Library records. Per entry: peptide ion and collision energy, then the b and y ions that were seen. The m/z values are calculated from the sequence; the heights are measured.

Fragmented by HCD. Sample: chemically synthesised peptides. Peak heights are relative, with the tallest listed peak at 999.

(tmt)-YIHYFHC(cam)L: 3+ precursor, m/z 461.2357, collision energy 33
132.102;450 y1
292.133;320 y2
322.192;509 b3^2+
393.234;559 b1
403.724;300 b4^2+
429.191;210 y3
438.695;60 y6^2+
477.258;160 b5^2+
506.318;999 b2
545.787;210 b6^2+
576.260;70 y4
625.803;20 b7^2+
643.377;519 b3
739.323;100 y5
806.440;290 b4
953.508;370 b5

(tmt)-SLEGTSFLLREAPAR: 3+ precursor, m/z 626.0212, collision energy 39
172.108;10 y3^2+
175.119;999 y1
246.156;30 y2
317.202;240 b1
343.209;240 y3
350.198;100 y6^2+
406.741;40 y7^2+
414.246;470 y4
430.286;190 b2
463.283;40 y8^2+
536.817;30 y9^2+
543.289;250 y5
559.329;190 b3
580.333;30 y10^2+
616.350;180 b4
630.857;10 y11^2+
659.367;210 y12^2+
667.388;80 b10^2+
699.390;60 y6
717.398;110 b5
723.889;90 y13^2+
731.909;140 b11^2+
767.427;160 b12^2+
780.431;80 y14^2+
804.430;200 b6
812.474;10 y7
815.954;80 b13^2+
851.472;170 b14^2+
951.498;120 b7
1064.583;50 b8
1177.667;10 b9

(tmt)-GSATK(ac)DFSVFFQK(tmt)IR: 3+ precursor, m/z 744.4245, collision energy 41
175.119;410 y1
287.192;190 b1
374.224;150 b2
445.261;310 b3
546.308;370 b4
583.866;90 y7^2+
627.382;120 y8^2+
700.916;460 y9^2+
716.414;160 b5
773.519;170 y4
831.441;999 b6
920.588;240 y5
978.509;150 b7
1065.541;210 b8
1067.656;400 y6
1164.610;90 b9
1253.757;190 y8

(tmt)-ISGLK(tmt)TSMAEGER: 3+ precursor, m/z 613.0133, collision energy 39
175.119;999 y1
304.162;40 y2
343.254;320 b1
361.183;440 y3
430.286;140 b2
479.328;140 b5^2+
487.308;230 b3
490.226;50 y4
529.852;100 b6^2+
561.263;60 y5
573.368;300 b7^2+
600.392;140 b4
619.324;60 y9^2+
638.889;180 b8^2+
674.407;70 b9^2+
692.303;70 y6
704.377;50 y11^2+
738.928;60 b10^2+
747.893;130 y12^2+
767.439;70 b11^2+
779.335;140 y7
831.960;60 b12^2+
880.383;170 y8

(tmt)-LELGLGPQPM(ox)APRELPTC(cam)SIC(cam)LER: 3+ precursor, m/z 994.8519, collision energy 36
175.119;818 y1
304.162;45 y2
343.254;545 b1
417.246;45 y3
472.297;999 b2
577.276;91 y4
585.381;363 b3
642.402;636 b4
755.486;590 b5
777.392;91 y6
812.508;681 b6
815.906;318 y13^2+
851.424;182 y14^2+
1037.619;454 b8
1135.523;409 y9
1248.608;182 y10
1377.650;91 y11

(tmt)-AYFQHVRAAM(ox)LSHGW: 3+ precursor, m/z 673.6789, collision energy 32
205.097;152 y1
262.119;406 y2
301.207;119 b1
399.178;610 y3
438.732;119 b5^2+
464.271;68 b2
486.210;102 y4
488.266;51 b6^2+
566.317;119 b7^2+
599.294;51 y5
601.835;51 b8^2+
611.339;102 b3
637.354;322 b9^2+
710.872;542 b10^2+
739.398;135 b4
767.414;542 b11^2+
810.930;999 b12^2+
876.457;85 b5
879.459;119 b13^2+

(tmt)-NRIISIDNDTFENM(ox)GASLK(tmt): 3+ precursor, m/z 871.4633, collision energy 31
376.276;999 y1
483.268;69 y7^2+
489.360;379 y2
521.316;792 b7^2+
576.392;723 y3
635.851;999 b9^2+
647.429;241 y4
686.375;379 b10^2+
704.450;964 y5
759.909;310 b11^2+
824.431;689 b12^2+
881.452;482 b13^2+
954.970;207 b14^2+
965.529;276 y7
983.481;138 b15^2+
1018.999;138 b16^2+
1270.695;172 b9
1342.687;172 y10
1371.743;138 b10

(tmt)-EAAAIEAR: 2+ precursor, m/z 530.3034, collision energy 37
175.119;500 y1
246.156;999 y2
359.213;170 b1
375.199;30 y3
430.250;130 b2
488.283;40 y4
501.287;250 b3
559.320;50 y5
572.324;689 b4
630.357;60 y6
685.408;400 b5
701.394;240 y7
814.451;529 b6
885.488;100 b7

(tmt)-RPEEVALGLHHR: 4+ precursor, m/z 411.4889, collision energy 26
175.119;250 y1
225.122;406 y3^2+
281.664;31 y4^2+
310.175;62 y5^2+
312.178;375 y2
366.717;31 y6^2+
371.208;62 b4^2+
402.235;31 y7^2+
420.742;125 b5^2+
444.593;31 b10^3+
449.237;343 y3
456.261;406 b6^2+
490.279;62 b11^3+
512.803;156 b7^2+
541.314;999 b8^2+
597.856;406 b9^2+
619.342;125 y5
666.385;94 b10^2+
1081.620;94 b8
1194.704;31 b9

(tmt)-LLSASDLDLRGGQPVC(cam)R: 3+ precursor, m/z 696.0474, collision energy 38
175.119;250 y1
335.150;60 y2
343.254;310 b1
434.218;20 y3
456.338;180 b2
465.240;30 y8^2+
521.782;999 y9^2+
531.271;210 y4
543.370;150 b3
579.296;20 y10^2+
614.407;100 b4
635.838;150 y11^2+
657.385;20 b10^2+
659.329;20 y5
693.351;10 y12^2+
701.440;60 b5
714.406;30 b12^2+
716.351;60 y6
736.867;10 y13^2+
772.386;20 y14^2+
773.372;350 y7
778.436;130 b13^2+
815.902;40 y15^2+
816.466;350 b6
826.962;20 b14^2+
872.444;60 y16^2+
876.496;10 b15^2+
929.551;40 b7
956.512;20 b16^2+
1042.557;20 y9
1044.578;240 b8

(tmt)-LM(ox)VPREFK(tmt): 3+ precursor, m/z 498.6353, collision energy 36
262.176;107 y2^2+
343.254;709 b1
376.276;967 y1
404.748;43 y4^2+
421.760;150 b5^2+
453.274;537 y5^2+
486.281;64 b6^2+
490.290;612 b2
502.808;365 y6^2+
523.344;945 y2
559.815;64 b7^2+
576.326;118 y7^2+
589.358;419 b3
652.387;999 y3
808.488;11 y4
905.541;54 y5